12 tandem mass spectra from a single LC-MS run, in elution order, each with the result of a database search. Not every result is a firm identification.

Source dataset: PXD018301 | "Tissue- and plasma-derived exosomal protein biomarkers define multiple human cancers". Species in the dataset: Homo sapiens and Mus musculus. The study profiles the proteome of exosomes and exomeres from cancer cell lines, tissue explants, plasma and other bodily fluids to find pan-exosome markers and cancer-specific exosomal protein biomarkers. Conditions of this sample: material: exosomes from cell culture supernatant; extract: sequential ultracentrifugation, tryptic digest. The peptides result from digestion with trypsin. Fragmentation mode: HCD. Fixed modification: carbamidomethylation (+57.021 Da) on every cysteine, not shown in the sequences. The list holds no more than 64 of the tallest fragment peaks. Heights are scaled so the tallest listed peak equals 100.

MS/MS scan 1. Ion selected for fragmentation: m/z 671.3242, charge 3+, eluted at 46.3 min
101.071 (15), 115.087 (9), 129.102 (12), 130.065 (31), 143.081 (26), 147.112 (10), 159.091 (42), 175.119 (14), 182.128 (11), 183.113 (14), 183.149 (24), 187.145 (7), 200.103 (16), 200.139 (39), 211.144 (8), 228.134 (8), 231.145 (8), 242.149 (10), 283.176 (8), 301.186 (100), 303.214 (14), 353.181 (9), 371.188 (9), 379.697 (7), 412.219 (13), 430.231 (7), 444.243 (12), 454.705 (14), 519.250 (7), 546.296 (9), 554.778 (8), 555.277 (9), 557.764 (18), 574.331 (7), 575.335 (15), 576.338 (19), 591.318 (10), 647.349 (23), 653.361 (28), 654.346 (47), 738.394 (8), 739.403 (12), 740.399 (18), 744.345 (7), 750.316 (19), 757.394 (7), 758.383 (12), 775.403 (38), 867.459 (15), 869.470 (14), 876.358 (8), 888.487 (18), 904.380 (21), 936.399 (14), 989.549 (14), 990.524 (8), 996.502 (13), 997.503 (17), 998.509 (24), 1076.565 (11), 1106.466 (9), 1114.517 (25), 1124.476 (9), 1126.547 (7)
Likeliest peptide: TCRSTGSWSTLK[Formyl]TQDQK, probability 0.25; alternatively TCRSTGSWSTLKT[Formyl]QDQK, probability 0.10
Too few site-determining ions to place the modification firmly.
Peak identities, taking the likeliest candidate:
101.071 15 imm(Q)
115.087 9 ?
129.102 12 y1-H2O
130.065 31 ?
143.081 26 ?
147.112 10 y1
159.091 42 imm(W)
175.119 14 ?
182.128 11 ?
183.113 14 ?
183.149 24 ?
187.145 7 ?
200.103 16 ?
200.139 39 ?
211.144 8 ?
228.134 8 ?
231.145 8 ?
242.149 10 ?
283.176 8 ?
301.186 100 ?
303.214 14 ?
353.181 9 ?
371.188 9 ?
379.697 7 ?
412.219 13 ?
430.231 7 ?
444.243 12 ?
454.705 14 ?
519.250 7 ?
546.296 9 ?
554.778 8 ?
555.277 9 ?
557.764 18 ?
574.331 7 ?
575.335 15 ?
576.338 19 ?
591.318 10 ?
647.349 23 ?
653.361 28 ?
654.346 47 ?
738.394 8 ?
739.403 12 ?
740.399 18 ?
744.345 7 ?
750.316 19 b7
757.394 7 y6-H2O
758.383 12 ?
775.403 38 y6
867.459 15 ?
869.470 14 ?
876.358 8 ?
888.487 18 y7
904.380 21 ?
936.399 14 b8
989.549 14 ?
990.524 8 ?
996.502 13 ?
997.503 17 ?
998.509 24 ?
1076.565 11 y9
1106.466 9 b10-H2O
1114.517 25 ?
1124.476 9 b10
1126.547 7 ?

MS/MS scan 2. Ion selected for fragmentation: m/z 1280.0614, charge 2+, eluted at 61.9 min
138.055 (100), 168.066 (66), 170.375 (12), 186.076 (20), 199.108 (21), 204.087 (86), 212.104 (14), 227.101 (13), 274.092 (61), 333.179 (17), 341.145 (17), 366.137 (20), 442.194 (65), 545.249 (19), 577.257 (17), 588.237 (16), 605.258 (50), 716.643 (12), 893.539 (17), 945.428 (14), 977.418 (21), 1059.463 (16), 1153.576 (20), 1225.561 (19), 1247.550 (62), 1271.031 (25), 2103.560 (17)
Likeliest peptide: TPENYPNAGLTM[Oxidation]NYCRNPDADK selected as M+2, probability 0.45; alternatively TPENYPNAGLTM[Oxidation]NYCRN[Deamidated]PDADK selected as M+1, probability 0.10
A deamidated peptide is hard to tell from a heavier isotope of the unmodified one.
Peak identities, taking the likeliest candidate:
138.055 100 ?
168.066 66 ?
170.375 12 ?
186.076 20 ?
199.108 21 b2
204.087 86 ?
212.104 14 ?
227.101 13 ?
274.092 61 ?
333.179 17 y3
341.145 17 int. PEN
366.137 20 ?
442.194 65 b4
545.249 19 ?
577.257 17 ?
588.237 16 b5-NH3
605.258 50 b5
716.643 12 ?
893.539 17 ?
945.428 14 ?
977.418 21 ?
1059.463 16 ?
1153.576 20 ?
1225.561 19 ?
1247.550 62 ?
1271.031 25 ?
2103.560 17 ?

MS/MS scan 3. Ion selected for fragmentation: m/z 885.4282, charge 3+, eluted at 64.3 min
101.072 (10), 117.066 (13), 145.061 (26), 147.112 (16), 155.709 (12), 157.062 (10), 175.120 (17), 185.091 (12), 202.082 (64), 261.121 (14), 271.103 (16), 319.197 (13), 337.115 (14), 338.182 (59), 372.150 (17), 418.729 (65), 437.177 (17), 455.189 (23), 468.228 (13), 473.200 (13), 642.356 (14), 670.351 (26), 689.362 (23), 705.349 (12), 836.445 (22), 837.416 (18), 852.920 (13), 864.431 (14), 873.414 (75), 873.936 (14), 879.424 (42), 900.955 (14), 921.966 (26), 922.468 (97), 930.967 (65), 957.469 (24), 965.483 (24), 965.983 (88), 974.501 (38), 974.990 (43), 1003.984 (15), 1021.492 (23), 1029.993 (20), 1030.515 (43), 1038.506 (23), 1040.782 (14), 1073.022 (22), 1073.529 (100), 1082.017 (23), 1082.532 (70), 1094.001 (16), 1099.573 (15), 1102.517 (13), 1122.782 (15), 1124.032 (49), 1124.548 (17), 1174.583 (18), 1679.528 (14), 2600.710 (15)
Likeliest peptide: SGGSTTSQSPLLETCVPDRGREYR selected as M+1, probability 0.90
Peak identities:
101.072 10 imm(Q)
117.066 13 a2
145.061 26 b2
147.112 16 ?
155.709 12 ?
157.062 10 ?
175.120 17 y1
185.091 12 int. SP
202.082 64 b3
261.121 14 ?
271.103 16 b4-H2O
319.197 13 ?
337.115 14 ?
338.182 59 y2
372.150 17 b5-H2O
418.729 65 y6²⁺
437.177 17 ?
455.189 23 ?
468.228 13 ?
473.200 13 b6-H2O
642.356 14 ?
670.351 26 ?
689.362 23 ?
705.349 12 ?
836.445 22 y6
837.416 18 ?
852.920 13 ?
864.431 14 ?
873.414 75 ?
873.936 14 y14-NH3²⁺
879.424 42 prec-NH3³⁺
900.955 14 ?
921.966 26 y15-H2O²⁺
922.468 97 y15-NH3²⁺
930.967 65 y15²⁺
957.469 24 ?
965.483 24 y16-H2O²⁺
965.983 88 y16-NH3²⁺
974.501 38 y16²⁺
974.990 43 ?
1003.984 15 ?
1021.492 23 ?
1029.993 20 y17-NH3²⁺
1030.515 43 y8-H2O
1038.506 23 y17²⁺
1040.782 14 ?
1073.022 22 y18-H2O²⁺
1073.529 100 y18-NH3²⁺
1082.017 23 y18²⁺
1082.532 70 ?
1094.001 16 ?
1099.573 15 ?
1102.517 13 ?
1122.782 15 ?
1124.032 49 y19-NH3²⁺
1124.548 17 ?
1174.583 18 y20-NH3²⁺
1679.528 14 ?
2600.710 15 ?

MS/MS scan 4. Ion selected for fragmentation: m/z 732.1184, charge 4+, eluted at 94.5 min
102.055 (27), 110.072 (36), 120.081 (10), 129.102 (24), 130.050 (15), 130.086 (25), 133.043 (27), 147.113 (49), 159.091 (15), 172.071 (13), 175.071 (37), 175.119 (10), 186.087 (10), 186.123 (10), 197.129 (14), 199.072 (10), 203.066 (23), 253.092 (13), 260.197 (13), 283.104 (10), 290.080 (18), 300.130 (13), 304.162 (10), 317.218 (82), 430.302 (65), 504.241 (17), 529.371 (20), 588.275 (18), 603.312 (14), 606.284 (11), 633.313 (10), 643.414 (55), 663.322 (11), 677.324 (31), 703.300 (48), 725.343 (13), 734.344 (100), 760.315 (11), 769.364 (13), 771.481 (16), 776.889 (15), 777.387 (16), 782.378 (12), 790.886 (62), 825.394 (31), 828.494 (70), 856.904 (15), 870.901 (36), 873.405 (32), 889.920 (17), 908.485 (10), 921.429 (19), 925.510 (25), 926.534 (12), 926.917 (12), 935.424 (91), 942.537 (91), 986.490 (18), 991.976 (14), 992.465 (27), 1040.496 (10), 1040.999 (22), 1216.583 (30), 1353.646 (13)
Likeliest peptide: DSSAARN[Deamidated]GLLTEHNICEINGQNVIGLK selected as M+1, probability 0.90
Peak identities:
102.055 27 imm(E)
110.072 36 imm(H)
120.081 10 ?
129.102 24 y1-H2O
130.050 15 ?
130.086 25 y1-NH3
133.043 27 imm(C(cam))
147.113 49 y1
159.091 15 ?
172.071 13 int. NG
175.071 37 a2
175.119 10 ?
186.087 10 int. GQ
186.123 10 ?
197.129 14 ?
199.072 10 ?
203.066 23 b2
253.092 13 ?
260.197 13 y2
283.104 10 ?
290.080 18 int. CE
300.130 13 int. NGQ
304.162 10 ?
317.218 82 y3
430.302 65 y4
504.241 17 ?
529.371 20 y5
588.275 18 b6
603.312 14 ?
606.284 11 ?
633.313 10 ?
643.414 55 y6
663.322 11 ?
677.324 31 b13²⁺
703.300 48 b7
725.343 13 b14-H2O²⁺
734.344 100 b14²⁺
760.315 11 b8
769.364 13 ?
771.481 16 ?
776.889 15 ?
777.387 16 ?
782.378 12 b15-NH3²⁺
790.886 62 b15²⁺
825.394 31 ?
828.494 70 y8
856.904 15 ?
870.901 36 b16²⁺
873.405 32 b9
889.920 17 ?
908.485 10 ?
921.429 19 ?
925.510 25 y9-NH3
926.534 12 ?
926.917 12 b17-NH3²⁺
935.424 91 b17²⁺
942.537 91 y9
986.490 18 b10
991.976 14 ?
992.465 27 ?
1040.496 10 ?
1040.999 22 ?
1216.583 30 b12
1353.646 13 b13

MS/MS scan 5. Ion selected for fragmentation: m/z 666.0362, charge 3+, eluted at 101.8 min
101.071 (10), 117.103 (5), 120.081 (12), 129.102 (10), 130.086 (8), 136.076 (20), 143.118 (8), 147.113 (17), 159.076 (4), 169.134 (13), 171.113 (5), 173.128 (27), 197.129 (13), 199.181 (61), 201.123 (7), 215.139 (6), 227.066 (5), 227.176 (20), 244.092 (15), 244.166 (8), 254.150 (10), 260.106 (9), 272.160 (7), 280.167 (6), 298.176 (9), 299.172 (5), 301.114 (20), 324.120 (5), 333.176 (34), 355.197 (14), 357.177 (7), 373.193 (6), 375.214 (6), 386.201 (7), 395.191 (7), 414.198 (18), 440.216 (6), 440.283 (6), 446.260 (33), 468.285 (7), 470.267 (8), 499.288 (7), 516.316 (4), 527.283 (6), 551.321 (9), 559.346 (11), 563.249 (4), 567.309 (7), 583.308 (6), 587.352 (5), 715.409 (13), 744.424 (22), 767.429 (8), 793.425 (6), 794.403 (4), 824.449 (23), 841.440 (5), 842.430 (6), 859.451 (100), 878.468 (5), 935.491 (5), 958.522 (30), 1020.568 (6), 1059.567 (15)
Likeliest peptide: LIQDPVTGITVT[Formyl]GQIIGDK, probability 0.80
Peak identities:
101.071 10 imm(Q)
117.103 5 ?
120.081 12 ?
129.102 10 y1-H2O
130.086 8 y1-NH3
136.076 20 ?
143.118 8 int. GI-CO
147.113 17 y1
159.076 4 int. TG
169.134 13 int. PV-CO
171.113 5 int. GI
173.128 27 int. VT-CO
197.129 13 int. PV
199.181 61 a2
201.123 7 int. VT
215.139 6 int. IT
227.066 5 ?
227.176 20 b2
244.092 15 int. QD
244.166 8 ?
254.150 10 int. TGI-H2O
260.106 9 ?
272.160 7 int. TGI
280.167 6 int. PVT-H2O
298.176 9 int. PVT
299.172 5 int. GQI
301.114 20 ?
324.120 5 ?
333.176 34 ?
355.197 14 int. PVTG
357.177 7 int. IQD
373.193 6 ?
375.214 6 ?
386.201 7 ?
395.191 7 ?
414.198 18 int. VT[Formyl]GQ
440.216 6 int. QDPV
440.283 6 ?
446.260 33 ?
468.285 7 ?
470.267 8 b4
499.288 7 ?
516.316 4 ?
527.283 6 ?
551.321 9 ?
559.346 11 ?
563.249 4 ?
567.309 7 b5
583.308 6 ?
587.352 5 ?
715.409 13 ?
744.424 22 ?
767.429 8 b7
793.425 6 ?
794.403 4 ?
824.449 23 b8
841.440 5 y8-H2O
842.430 6 y8-NH3
859.451 100 y8
878.468 5 ?
935.491 5 ?
958.522 30 y9
1020.568 6 b10-H2O
1059.567 15 y10

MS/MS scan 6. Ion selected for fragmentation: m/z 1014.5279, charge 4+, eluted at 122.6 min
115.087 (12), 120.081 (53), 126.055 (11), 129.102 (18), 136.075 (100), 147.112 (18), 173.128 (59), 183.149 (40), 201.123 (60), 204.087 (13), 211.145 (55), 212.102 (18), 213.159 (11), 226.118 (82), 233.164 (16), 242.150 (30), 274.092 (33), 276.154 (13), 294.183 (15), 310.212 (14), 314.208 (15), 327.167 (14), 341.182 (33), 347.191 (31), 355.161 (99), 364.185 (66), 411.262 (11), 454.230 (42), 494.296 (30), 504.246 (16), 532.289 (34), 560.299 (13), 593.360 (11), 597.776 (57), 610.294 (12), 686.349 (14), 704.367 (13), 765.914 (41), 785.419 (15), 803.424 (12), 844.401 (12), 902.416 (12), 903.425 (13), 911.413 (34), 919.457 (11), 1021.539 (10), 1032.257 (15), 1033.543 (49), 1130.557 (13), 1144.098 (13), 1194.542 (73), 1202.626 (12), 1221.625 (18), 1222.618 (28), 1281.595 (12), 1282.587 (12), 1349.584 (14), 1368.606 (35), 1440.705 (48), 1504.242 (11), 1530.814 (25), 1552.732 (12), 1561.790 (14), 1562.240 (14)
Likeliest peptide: SIYVSATVILQSGSDM[Oxidation]VEAERTGIPIVTSPYQIHFTK selected as M+1, probability 0.90
Peak identities:
115.087 12 ?
120.081 53 imm(F)
126.055 11 ?
129.102 18 y1-H2O
136.075 100 imm(Y)
147.112 18 y1
173.128 59 a2
183.149 40 ?
201.123 60 b2
204.087 13 ?
211.145 55 ?
212.102 18 ?
213.159 11 ?
226.118 82 ?
233.164 16 ?
242.150 30 ?
274.092 33 ?
276.154 13 ?
294.183 15 ?
310.212 14 int. PIV
314.208 15 int. TVI
327.167 14 ?
341.182 33 ?
347.191 31 ?
355.161 99 ?
364.185 66 b3
411.262 11 int. PIVT
454.230 42 ?
494.296 30 ?
504.246 16 ?
532.289 34 y4
560.299 13 ?
593.360 11 ?
597.776 57 ?
610.294 12 ?
686.349 14 ?
704.367 13 b7-H2O
765.914 41 y13²⁺
785.419 15 ?
803.424 12 b8-H2O
844.401 12 ?
902.416 12 ?
903.425 13 ?
911.413 34 ?
919.457 11 y7-NH3
1021.539 10 ?
1032.257 15 ?
1033.543 49 y8
1130.557 13 ?
1144.098 13 y20²⁺
1194.542 73 ?
1202.626 12 ?
1221.625 18 y10
1222.618 28 ?
1281.595 12 ?
1282.587 12 ?
1349.584 14 ?
1368.606 35 ?
1440.705 48 ?
1504.242 11 y27²⁺
1530.814 25 y13
1552.732 12 ?
1561.790 14 ?
1562.240 14 ?

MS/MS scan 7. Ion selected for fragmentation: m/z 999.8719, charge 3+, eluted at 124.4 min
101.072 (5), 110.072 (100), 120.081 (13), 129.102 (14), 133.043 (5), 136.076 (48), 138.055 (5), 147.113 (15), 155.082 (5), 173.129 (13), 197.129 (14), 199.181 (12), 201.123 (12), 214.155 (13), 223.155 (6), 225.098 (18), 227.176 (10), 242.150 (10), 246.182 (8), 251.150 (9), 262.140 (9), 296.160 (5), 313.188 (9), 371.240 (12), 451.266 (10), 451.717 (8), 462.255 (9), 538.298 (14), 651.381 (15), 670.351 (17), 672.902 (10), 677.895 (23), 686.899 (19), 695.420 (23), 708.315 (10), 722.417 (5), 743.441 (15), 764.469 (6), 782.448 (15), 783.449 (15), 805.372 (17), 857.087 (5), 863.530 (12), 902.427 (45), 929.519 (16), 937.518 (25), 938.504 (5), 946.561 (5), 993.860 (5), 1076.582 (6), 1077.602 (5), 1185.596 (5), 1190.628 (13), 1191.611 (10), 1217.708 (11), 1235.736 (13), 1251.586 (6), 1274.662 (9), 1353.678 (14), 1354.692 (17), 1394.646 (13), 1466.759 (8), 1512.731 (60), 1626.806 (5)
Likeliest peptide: LLSHSLLVTLASHLPS[Formyl]DFTPAVHASLDK, probability 0.60; alternatively LLSHSLLVTLASHLPSDFT[Formyl]PAVHASLDK, probability 0.25
Too few site-determining ions to place the modification firmly.
Peak identities, taking the likeliest candidate:
101.072 5 ?
110.072 100 imm(H)
120.081 13 imm(F)
129.102 14 y1-H2O
133.043 5 ?
136.076 48 ?
138.055 5 ?
147.113 15 y1
155.082 5 ?
173.129 13 int. LS-CO
197.129 14 ?
199.181 12 a2
201.123 12 int. LS
214.155 13 ?
223.155 6 int. HL-CO
225.098 18 int. SH
227.176 10 b2
242.150 10 ?
246.182 8 ?
251.150 9 int. HL
262.140 9 y2
296.160 5 ?
313.188 9 ?
371.240 12 ?
451.266 10 b4
451.717 8 ?
462.255 9 y4
538.298 14 b5
651.381 15 b6
670.351 17 y6
672.902 10 ?
677.895 23 b13-H2O²⁺
686.899 19 b13²⁺
695.420 23 ?
708.315 10 ?
722.417 5 ?
743.441 15 b14²⁺
764.469 6 b7
782.448 15 ?
783.449 15 ?
805.372 17 ?
857.087 5 ?
863.530 12 b8
902.427 45 ?
929.519 16 ?
937.518 25 ?
938.504 5 ?
946.561 5 ?
993.860 5 prec-H2O³⁺
1076.582 6 ?
1077.602 5 ?
1185.596 5 ?
1190.628 13 ?
1191.611 10 ?
1217.708 11 ?
1235.736 13 b12
1251.586 6 ?
1274.662 9 ?
1353.678 14 ?
1354.692 17 ?
1394.646 13 ?
1466.759 8 ?
1512.731 60 y14
1626.806 5 ?

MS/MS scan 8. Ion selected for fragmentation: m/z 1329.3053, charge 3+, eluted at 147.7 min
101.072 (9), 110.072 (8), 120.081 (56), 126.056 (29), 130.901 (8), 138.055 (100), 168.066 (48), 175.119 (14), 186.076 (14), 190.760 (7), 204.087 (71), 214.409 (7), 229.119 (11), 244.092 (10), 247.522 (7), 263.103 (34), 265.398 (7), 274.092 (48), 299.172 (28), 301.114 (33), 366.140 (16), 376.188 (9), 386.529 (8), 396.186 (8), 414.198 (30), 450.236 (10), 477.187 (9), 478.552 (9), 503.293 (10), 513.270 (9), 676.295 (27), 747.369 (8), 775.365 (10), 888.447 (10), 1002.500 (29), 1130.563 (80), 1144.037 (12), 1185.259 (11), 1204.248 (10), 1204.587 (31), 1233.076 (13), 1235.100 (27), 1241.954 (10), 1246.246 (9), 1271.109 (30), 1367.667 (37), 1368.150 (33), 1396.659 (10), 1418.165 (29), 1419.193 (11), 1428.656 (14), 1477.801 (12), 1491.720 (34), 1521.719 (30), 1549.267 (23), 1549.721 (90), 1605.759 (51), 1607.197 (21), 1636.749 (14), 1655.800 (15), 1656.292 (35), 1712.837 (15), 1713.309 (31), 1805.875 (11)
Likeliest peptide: no reliable match

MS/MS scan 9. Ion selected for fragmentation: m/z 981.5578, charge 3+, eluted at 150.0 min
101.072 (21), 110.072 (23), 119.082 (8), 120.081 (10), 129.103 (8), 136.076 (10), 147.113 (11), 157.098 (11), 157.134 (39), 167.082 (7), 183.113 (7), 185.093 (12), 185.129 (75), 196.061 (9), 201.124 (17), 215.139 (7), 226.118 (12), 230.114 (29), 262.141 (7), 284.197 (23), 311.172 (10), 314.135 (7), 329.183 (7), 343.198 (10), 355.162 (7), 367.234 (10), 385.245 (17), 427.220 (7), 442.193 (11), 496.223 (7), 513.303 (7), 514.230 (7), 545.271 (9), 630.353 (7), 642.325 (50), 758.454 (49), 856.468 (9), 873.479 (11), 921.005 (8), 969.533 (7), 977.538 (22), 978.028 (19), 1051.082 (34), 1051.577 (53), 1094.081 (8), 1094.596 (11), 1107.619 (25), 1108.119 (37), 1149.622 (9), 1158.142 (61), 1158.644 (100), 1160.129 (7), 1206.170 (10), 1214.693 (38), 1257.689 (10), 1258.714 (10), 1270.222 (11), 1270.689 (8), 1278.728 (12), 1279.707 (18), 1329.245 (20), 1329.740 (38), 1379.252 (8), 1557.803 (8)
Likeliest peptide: ALVTQLTLFNQILVELRDDIRDQVK selected as M+2, probability 0.99
Peak identities:
101.072 21 imm(Q)
110.072 23 ?
119.082 8 ?
120.081 10 imm(F)
129.103 8 y1-H2O
136.076 10 ?
147.113 11 y1
157.098 11 ?
157.134 39 a2
167.082 7 ?
183.113 7 int. VT-H2O
185.093 12 ?
185.129 75 b2
196.061 9 ?
201.124 17 int. VT
215.139 7 int. LT
226.118 12 ?
230.114 29 int. TQ
262.141 7 ?
284.197 23 b3
311.172 10 int. VTQ-H2O
314.135 7 ?
329.183 7 int. VTQ
343.198 10 int. TQL
355.162 7 ?
367.234 10 b4-H2O
385.245 17 b4
427.220 7 ?
442.193 11 ?
496.223 7 ?
513.303 7 b5
514.230 7 ?
545.271 9 ?
630.353 7 ?
642.325 50 ?
758.454 49 y6
856.468 9 y7-NH3
873.479 11 y7
921.005 8 ?
969.533 7 ?
977.538 22 y16²⁺
978.028 19 ?
1051.082 34 y17²⁺
1051.577 53 y17²⁺ 13C
1094.081 8 ?
1094.596 11 ?
1107.619 25 y18²⁺
1108.119 37 y18²⁺ 13C
1149.622 9 y19-NH3²⁺
1158.142 61 y19²⁺
1158.644 100 y19²⁺ 13C
1160.129 7 ?
1206.170 10 y20-NH3²⁺
1214.693 38 y20²⁺
1257.689 10 y10
1258.714 10 ?
1270.222 11 y21-NH3²⁺
1270.689 8 ?
1278.728 12 y21²⁺
1279.707 18 ?
1329.245 20 y22²⁺
1329.740 38 y22²⁺ 13C
1379.252 8 ?
1557.803 8 ?

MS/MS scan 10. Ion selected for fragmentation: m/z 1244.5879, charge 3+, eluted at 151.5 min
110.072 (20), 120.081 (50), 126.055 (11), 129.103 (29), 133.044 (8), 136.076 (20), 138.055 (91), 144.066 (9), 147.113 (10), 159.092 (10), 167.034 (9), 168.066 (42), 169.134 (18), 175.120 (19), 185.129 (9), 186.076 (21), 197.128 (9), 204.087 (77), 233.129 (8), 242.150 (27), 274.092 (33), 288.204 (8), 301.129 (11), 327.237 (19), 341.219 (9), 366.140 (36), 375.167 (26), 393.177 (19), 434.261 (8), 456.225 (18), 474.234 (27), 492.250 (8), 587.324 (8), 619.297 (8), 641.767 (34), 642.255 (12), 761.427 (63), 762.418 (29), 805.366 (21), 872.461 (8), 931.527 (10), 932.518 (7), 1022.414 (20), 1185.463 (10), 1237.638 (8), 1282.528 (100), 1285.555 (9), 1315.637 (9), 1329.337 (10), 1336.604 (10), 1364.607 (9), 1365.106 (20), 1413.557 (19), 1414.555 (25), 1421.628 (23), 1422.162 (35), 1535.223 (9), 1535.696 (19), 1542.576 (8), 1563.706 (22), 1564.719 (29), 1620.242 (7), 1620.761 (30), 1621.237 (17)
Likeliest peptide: ASFSVLGDILGSAMRNTQN[Deamidated]LLQMPYGCGEQNMAR selected as M+1, probability 0.40; alternatively ASFSVLGDILGSAMRN[Deamidated]TQNLLQMPYGCGEQNMAR selected as M+1, probability 0.30; alternatively ASFSVLGDILGSAMRNTQ[Deamidated]NLLQMPYGCGEQNMAR selected as M+1, probability 0.10; alternatively ASFSVLGDILGSAMRNTQNLLQ[Deamidated]MPYGCGEQNMAR selected as M+1, probability 0.10
Peak identities, taking the likeliest candidate:
110.072 20 ?
120.081 50 imm(F)
126.055 11 ?
129.103 29 ?
133.044 8 imm(C(cam))
136.076 20 imm(Y)
138.055 91 ?
144.066 9 ?
147.113 10 ?
159.092 10 ?
167.034 9 ?
168.066 42 ?
169.134 18 ?
175.120 19 y1
185.129 9 ?
186.076 21 ?
197.128 9 ?
204.087 77 ?
233.129 8 ?
242.150 27 ?
274.092 33 ?
288.204 8 ?
301.129 11 ?
327.237 19 ?
341.219 9 ?
366.140 36 ?
375.167 26 b4-H2O
393.177 19 b4
434.261 8 ?
456.225 18 ?
474.234 27 b5-H2O
492.250 8 b5
587.324 8 b6-H2O
619.297 8 y5
641.767 34 y11²⁺
642.255 12 ?
761.427 63 ?
762.418 29 ?
805.366 21 y7
872.461 8 b9-H2O
931.527 10 ?
932.518 7 ?
1022.414 20 y9
1185.463 10 y10
1237.638 8 ?
1282.528 100 y11
1285.555 9 ?
1315.637 9 ?
1329.337 10 ?
1336.604 10 ?
1364.607 9 y24²⁺
1365.106 20 y24²⁺ 13C
1413.557 19 y12
1414.555 25 y12 13C
1421.628 23 ?
1422.162 35 ?
1535.223 9 y27²⁺
1535.696 19 ?
1542.576 8 ?
1563.706 22 y28²⁺
1564.719 29 ?
1620.242 7 y29²⁺
1620.761 30 b30²⁺
1621.237 17 ?

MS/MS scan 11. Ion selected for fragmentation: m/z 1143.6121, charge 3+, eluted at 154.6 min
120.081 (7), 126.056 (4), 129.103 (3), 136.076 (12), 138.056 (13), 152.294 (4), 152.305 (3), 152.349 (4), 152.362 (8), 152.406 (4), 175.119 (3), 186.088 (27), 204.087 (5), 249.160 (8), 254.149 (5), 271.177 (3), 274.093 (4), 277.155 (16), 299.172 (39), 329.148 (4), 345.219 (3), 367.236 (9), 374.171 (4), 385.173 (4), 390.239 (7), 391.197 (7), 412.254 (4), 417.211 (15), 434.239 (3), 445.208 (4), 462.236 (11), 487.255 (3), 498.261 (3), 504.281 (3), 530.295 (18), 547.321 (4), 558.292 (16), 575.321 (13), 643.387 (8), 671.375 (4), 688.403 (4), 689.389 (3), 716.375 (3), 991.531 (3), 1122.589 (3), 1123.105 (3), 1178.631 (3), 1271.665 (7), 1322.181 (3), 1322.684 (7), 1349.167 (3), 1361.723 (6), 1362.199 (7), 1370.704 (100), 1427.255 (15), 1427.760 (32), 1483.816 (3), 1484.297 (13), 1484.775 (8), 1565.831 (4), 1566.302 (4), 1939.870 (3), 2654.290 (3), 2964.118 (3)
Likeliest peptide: ANLYLLPTGEIVYFVASVAVLYSVEEQRQR selected as M+1, probability 0.85
Peak identities:
120.081 7 imm(F)
126.056 4 ?
129.103 3 ?
136.076 12 imm(Y)
138.056 13 ?
152.294 4 ?
152.305 3 ?
152.349 4 ?
152.362 8 ?
152.406 4 ?
175.119 3 y1
186.088 27 b2
204.087 5 ?
249.160 8 int. LY-CO
254.149 5 ?
271.177 3 a3
274.093 4 ?
277.155 16 int. LY
299.172 39 b3
329.148 4 ?
345.219 3 ?
367.236 9 ?
374.171 4 ?
385.173 4 int. PTGE
390.239 7 int. LYL
391.197 7 int. NLY
412.254 4 ?
417.211 15 ?
434.239 3 a4
445.208 4 b4-NH3
462.236 11 b4
487.255 3 ?
498.261 3 ?
504.281 3 int. NLYL
530.295 18 ?
547.321 4 a5
558.292 16 b5-NH3
575.321 13 b5
643.387 8 ?
671.375 4 b6-NH3
688.403 4 b6
689.389 3 ?
716.375 3 y5
991.531 3 ?
1122.589 3 ?
1123.105 3 ?
1178.631 3 y20²⁺
1271.665 7 y22²⁺
1322.181 3 y23²⁺
1322.684 7 y23²⁺ 13C
1349.167 3 ?
1361.723 6 y24-H2O²⁺
1362.199 7 y24-NH3²⁺
1370.704 100 y24²⁺
1427.255 15 y25²⁺
1427.760 32 y25²⁺ 13C
1483.816 3 y26²⁺
1484.297 13 ?
1484.775 8 ?
1565.831 4 ?
1566.302 4 ?
1939.870 3 ?
2654.290 3 ?
2964.118 3 ?

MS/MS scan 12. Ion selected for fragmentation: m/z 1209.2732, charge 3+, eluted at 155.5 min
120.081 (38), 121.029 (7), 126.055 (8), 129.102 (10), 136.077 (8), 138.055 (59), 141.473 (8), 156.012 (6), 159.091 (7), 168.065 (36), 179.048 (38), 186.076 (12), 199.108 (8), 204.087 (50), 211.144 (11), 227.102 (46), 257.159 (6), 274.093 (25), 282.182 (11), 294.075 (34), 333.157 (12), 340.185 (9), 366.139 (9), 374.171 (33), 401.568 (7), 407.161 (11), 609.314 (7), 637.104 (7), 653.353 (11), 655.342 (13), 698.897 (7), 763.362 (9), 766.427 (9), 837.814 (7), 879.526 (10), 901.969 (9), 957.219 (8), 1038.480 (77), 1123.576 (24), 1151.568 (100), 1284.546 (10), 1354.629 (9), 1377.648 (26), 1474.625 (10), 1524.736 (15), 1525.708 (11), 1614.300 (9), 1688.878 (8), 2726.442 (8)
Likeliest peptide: VRYTNSSTEIPEFPIAPEIALELLMAANFLDC selected as M+1, probability 0.60
Peak identities:
120.081 38 b2-NH3²⁺
121.029 7 ?
126.055 8 ?
129.102 10 ?
136.077 8 imm(Y)
138.055 59 ?
141.473 8 ?
156.012 6 ?
159.091 7 ?
168.065 36 ?
179.048 38 y1
186.076 12 ?
199.108 8 ?
204.087 50 ?
211.144 11 ?
227.102 46 ?
257.159 6 ?
274.093 25 ?
282.182 11 int. PIA
294.075 34 y2
333.157 12 int. ANF
340.185 9 int. EIP
366.139 9 ?
374.171 33 int. PEF
401.568 7 ?
407.161 11 y3
609.314 7 ?
637.104 7 ?
653.353 11 int. PEIALE
655.342 13 int. PEFPIA
698.897 7 ?
763.362 9 ?
766.427 9 ?
837.814 7 ?
879.526 10 ?
901.969 9 ?
957.219 8 ?
1038.480 77 b9
1123.576 24 a10
1151.568 100 b10
1284.546 10 ?
1354.629 9 ?
1377.648 26 b12
1474.625 10 ?
1524.736 15 b13
1525.708 11 ?
1614.300 9 ?
1688.878 8 ?
2726.442 8 ?